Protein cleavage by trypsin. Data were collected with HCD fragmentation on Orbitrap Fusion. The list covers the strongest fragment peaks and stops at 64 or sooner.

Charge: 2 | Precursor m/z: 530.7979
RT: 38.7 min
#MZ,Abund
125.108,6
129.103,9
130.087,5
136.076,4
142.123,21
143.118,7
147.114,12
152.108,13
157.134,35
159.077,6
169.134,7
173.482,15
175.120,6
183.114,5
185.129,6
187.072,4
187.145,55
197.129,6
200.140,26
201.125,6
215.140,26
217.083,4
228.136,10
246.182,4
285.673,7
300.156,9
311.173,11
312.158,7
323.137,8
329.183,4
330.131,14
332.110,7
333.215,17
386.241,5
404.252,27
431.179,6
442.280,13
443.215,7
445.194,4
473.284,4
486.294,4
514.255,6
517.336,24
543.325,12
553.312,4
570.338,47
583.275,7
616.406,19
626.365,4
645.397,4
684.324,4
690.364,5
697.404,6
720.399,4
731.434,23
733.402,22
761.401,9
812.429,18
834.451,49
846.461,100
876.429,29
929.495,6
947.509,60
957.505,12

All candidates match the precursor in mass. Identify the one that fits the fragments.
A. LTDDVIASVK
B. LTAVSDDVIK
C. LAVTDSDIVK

Answer A: LTDDVIASVK.

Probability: 99%
Labelled peaks: 846.461 [y(8)] | 947.509 [y(9)] | 187.145 [a(2)] | 404.252 [y(4)] | 215.140 [b(2)] | 517.336 [y(5)] | 731.434 [y(7)] | 616.406 [y(6)] | 333.215 [y(3)] | 330.131 [internal DDV] | 147.114 [y(1)] | 129.103 [y(1)-18] | 312.158 [b(3)-18] | 332.110 [internal TDD] | 443.215 [internal DDVI] | 159.077 [internal AS] | 197.129 [b(2)-18] | 929.495 [y(9)-18] | 431.179 [internal TDDV] | 386.241 [y(4)-18] | 130.087 [y(1)-17] | 217.083 [internal TD] | 445.194 [b(4)] | 246.182 [y(2)]
Likely also present: AIDAM(+15.99)TPIGR (2+), giving 175.120 [y(1)] | 185.129 [b(2)] | 300.156 [b(3)] | 442.280 [y(4)] | 543.325 [y(5)] | 690.364 [y(6)] | 761.401 [y(7)] | 876.429 [y(8)]